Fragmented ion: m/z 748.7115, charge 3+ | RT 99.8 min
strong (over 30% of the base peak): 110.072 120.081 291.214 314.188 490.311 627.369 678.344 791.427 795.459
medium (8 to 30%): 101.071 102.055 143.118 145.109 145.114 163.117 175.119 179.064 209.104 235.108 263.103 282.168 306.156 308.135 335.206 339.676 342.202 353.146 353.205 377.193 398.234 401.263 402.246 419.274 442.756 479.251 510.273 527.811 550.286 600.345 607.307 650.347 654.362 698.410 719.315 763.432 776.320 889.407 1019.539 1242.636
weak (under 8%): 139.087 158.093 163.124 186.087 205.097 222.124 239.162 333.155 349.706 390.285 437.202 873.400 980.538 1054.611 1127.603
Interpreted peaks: y(1) (291.214) | y(2) (419.274) | y(3) (490.311) | y(4) (627.369) | y(4)++ (314.188) | y(5) (698.410) | y(5)++ (349.706) | y(6) (795.459) | y(6)++ (398.234) | y(8) (980.538) | y(9) (1127.603) | y(10) (1242.636) | b(1) (282.168) | b(2) (353.205) | b(6)++ (353.146) | b(7) (776.320) | b(8) (889.407) | y(2)-H2O (401.263) | y(2)-NH3 (402.246) | b(4)-H3PO4 (479.251) | b(5)-H3PO4 (550.286) | b(6)-H3PO4 (607.307) | b(7)-H3PO4 (678.344) | b(7)-H3PO4++ (339.676) | b(8)-H3PO4 (791.427) | b(10)-H3PO4 (1019.539) | b(10)-H3PO4++ (510.273) | GQ-CO internal (158.093) | GQ internal (186.087) | FG internal (205.097) | AH internal (209.104) | DF-CO internal (235.108) | DF internal (263.103) | PAH internal (306.156) | FGQ internal (333.155) | LLD internal (342.202) | PAHA internal (377.193) | Q immonium (101.071) | H immonium (110.072) | F immonium (120.081) | tag ion (145.109)
Best hit: [iTRAQ4plex]-HAGS[Phospho]AGALLDFGQPAHAQK[iTRAQ4plex] (confidence 99%)
Modifications: an iTRAQ 4-plex tag on the N-terminus, phosphorylation on S4 and an iTRAQ 4-plex tag on K19
Chemical formula: C90[13C]6H151N28[15N]2O30P
Calculated mass: 2243.1092 Da
Precursor error: +1.5 ppm
Share of listed intensity explained: 82%
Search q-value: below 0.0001
Protein match: Pleckstrin homology domain-containing family G member 3 (Plekhg3, Q4VAC9)
Taxon: Mus musculus

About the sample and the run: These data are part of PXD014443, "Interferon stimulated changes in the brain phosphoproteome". Sample species: Mus musculus. The protein sample was treated with trypsin for digestion. MS instrument: Q Exactive.